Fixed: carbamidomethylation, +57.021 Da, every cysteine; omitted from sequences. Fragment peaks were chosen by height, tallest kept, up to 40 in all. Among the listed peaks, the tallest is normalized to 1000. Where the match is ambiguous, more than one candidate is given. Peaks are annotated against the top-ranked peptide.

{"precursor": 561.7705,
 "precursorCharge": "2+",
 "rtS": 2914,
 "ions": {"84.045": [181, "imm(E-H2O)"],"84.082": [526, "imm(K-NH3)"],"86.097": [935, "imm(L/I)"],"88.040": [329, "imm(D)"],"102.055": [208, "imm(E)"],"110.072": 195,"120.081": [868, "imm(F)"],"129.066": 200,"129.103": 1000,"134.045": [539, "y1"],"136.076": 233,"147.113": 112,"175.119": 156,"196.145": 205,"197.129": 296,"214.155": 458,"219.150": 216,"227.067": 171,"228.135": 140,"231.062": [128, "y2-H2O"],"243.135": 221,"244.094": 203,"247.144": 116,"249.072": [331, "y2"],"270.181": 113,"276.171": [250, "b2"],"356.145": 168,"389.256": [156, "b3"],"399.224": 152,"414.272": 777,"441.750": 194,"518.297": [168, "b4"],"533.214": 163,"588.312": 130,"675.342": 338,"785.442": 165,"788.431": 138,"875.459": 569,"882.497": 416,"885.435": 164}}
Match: FKLELNEDD, probability 99%
Calculated mass: 1121.5241 Da; Precursor mass error: +2.1 ppm; Bond coverage: 5 of 8; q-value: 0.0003; From protein: DUF2225 domain-containing protein (FUT82_13535, A0A0B7GZ90); Protein positions: 283-291; Order not shown by the fragments: F1-K2, L5-E7
Likely interfering peptide: VFSLSGELNR (2+, m/z 561.30): 175.119 y1, 247.144 b2, 588.312 y5, 675.342 y6, 788.431 y7, 875.459 y8

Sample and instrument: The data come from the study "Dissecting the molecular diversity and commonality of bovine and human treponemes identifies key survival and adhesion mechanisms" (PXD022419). The sample: organism: Treponema phagedenis; material: cell pellet. The protein sample was treated with trypsin for digestion. Acquisition instrument: Q Exactive.